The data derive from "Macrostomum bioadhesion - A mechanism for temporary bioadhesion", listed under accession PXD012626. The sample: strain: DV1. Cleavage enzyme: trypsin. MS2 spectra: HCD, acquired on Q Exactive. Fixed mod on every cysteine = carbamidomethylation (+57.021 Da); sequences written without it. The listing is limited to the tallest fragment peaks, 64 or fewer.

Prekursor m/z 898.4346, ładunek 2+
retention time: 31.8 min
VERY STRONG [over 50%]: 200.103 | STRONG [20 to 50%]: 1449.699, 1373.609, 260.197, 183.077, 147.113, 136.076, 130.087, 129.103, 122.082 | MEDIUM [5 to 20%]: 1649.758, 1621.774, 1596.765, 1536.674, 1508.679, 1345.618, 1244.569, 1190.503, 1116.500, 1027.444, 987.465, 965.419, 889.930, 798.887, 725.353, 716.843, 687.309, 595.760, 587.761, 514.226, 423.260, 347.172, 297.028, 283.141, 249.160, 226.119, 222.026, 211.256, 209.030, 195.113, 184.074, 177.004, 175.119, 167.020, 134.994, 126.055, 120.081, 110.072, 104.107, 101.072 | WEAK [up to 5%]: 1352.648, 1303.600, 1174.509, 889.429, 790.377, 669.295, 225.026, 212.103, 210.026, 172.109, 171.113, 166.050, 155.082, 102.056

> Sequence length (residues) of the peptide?
Length: 15 residues.

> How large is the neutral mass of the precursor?
First m/z − 1.00728, then × 2: 1794.855 Da.

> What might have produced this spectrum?
AQFPNASRDEQEYIK
Confidence: 0.99
Alternative assignments: none

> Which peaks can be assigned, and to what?
147.113 → y1
260.197 → y2
423.260 → y3
1352.648 → y11
1449.699 → y12
725.353 → y12++
1596.765 → y13
798.887 → y13++
200.103 → b2
347.172 → b3
987.465 → b9
1116.500 → b10
1244.569 → b11
1373.609 → b12
687.309 → b12++
1536.674 → b13
1649.758 → b14
129.103 → y1-H2O
130.087 → y1-NH3
716.843 → y12-NH3++
790.377 → y13-NH3++
183.077 → b2-NH3
172.109 → a2
1345.618 → a12
1508.679 → a13
889.429 → p-H2O++
212.103 → int. PN
283.141 → int. PNA
101.072 → imm. Q
102.056 → imm. E
120.081 → imm. F
136.076 → imm. Y
889.930 → p-H2O++ isotope

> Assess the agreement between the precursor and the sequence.
Calculated m/z 898.4341 implies an error of +0.5 ppm.

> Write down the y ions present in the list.
y1, y2, y3, y11, y12 and y13.

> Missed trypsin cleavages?
Yes, 1: after R8.

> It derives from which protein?
Translation elongation factor EF1B beta/delta subunit guanine nucleotide exchange domain-containing protein (BOX15_Mlig005313g2, A0A267GLP4), residues 28 to 42 (not unique: other genes encoding it, 2).